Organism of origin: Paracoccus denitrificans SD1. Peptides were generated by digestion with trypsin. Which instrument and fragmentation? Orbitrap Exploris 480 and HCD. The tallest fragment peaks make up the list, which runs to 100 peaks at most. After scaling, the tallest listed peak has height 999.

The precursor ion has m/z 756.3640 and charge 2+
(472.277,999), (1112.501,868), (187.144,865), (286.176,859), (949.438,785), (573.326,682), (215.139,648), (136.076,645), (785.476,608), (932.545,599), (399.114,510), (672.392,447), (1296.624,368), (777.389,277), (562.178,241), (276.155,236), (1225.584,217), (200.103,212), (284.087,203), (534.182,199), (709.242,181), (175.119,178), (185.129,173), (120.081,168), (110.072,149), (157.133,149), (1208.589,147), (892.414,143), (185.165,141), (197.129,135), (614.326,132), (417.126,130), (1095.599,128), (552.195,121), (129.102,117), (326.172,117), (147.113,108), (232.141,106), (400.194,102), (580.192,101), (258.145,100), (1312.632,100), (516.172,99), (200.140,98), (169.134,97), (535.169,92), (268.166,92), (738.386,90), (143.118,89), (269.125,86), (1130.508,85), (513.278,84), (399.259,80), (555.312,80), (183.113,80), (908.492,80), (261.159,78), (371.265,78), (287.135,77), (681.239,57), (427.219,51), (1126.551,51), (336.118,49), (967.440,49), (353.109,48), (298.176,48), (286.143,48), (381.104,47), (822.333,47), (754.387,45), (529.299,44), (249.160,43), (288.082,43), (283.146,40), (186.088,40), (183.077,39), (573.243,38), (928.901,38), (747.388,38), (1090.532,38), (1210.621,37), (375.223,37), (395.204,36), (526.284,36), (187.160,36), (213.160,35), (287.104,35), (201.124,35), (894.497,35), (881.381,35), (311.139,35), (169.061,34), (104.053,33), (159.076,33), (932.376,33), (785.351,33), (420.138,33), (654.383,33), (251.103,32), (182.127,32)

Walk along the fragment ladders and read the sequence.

Given a precursor m/z of 756.3640 and a charge of 2+, the neutral mass equals 1510.713 Da.

y ladder (C-terminus first), start = water + proton (19.018):
y1 147.113: +128.095 = K
y2 276.155: +129.042 = E
y3 375.223: +99.068 = V
y4 472.277: +97.054 = P
y5 573.326: +101.049 = T
y6 672.392: +99.066 = V
y7 785.476: +113.084 = L/I
y8 932.545: +147.069 = F
y9 1095.599: +163.054 = Y
y10 1210.621: +115.022 = D
Taking the last y ion from MH+ leaves 301.10 = a mass that would fit D + W

b series (read from the N-terminus; start 1.007, a proton):
b(n) 417.126: +416.119 = a stretch that the mass alone does not identify
b(n) 580.192: +163.066 = Y

The steps fix {301.10}DYFLVTPVEK, where a mass stands for residues that they leave open. L = Leu or Ile.

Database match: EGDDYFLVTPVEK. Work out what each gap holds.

EGD accounts for the 301.10 gap (calc. 301.091).
Whole peptide: calculated 1510.719 Da, measured 1510.713.

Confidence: 99%
Fragment ions:
* 120.081 = F immonium
* 129.102 = y1-18
* 136.076 = Y immonium
* 147.113 = y1
* 159.076 = a2
* 169.061 = b2-18
* 258.145 = y2-18
* 276.155 = y2
* 284.087 = b3-18
* 288.082 = internal-GDD
* 298.176 = internal-VTP
* 326.172 = internal-PVE
* 375.223 = y3
* 399.114 = b4-18
* 417.126 = b4
* 427.219 = internal-TPVE
* 472.277 = y4
* 552.195 = a5
* 555.312 = y5-18
* 562.178 = b5-18
* 573.326 = y5
* 580.192 = b5
* 654.383 = y6-18
* 672.392 = y6
* 709.242 = b6-18
* 785.476 = y7
* 822.333 = b7-18
* 932.545 = y8
* 1095.599 = y9
* 1210.621 = y10